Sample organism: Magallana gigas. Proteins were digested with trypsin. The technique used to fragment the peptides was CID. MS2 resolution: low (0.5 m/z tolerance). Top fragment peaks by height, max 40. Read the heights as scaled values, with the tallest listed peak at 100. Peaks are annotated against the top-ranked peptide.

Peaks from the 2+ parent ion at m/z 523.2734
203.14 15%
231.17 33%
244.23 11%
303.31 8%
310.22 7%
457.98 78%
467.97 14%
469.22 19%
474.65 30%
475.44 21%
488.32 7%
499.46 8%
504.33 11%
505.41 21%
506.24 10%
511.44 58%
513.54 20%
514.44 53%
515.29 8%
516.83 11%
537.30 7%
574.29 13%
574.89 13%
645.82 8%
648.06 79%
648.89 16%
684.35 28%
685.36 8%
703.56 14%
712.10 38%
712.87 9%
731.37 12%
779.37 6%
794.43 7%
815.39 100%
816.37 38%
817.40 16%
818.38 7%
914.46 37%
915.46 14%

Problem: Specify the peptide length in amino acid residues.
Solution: The peptide has 9 residues.

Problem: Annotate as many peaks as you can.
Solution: y2 = 244.23; y8²⁺ = 457.98; y4 = 488.32; precursor-H2O²⁺ = 514.44; y6-H2O = 684.35; y6-H2O iso1 = 685.36; y8 = 914.46; y8 iso1 = 915.46

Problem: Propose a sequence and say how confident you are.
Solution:
#1 MPDTLMLPK (strong)

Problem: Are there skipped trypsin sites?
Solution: None.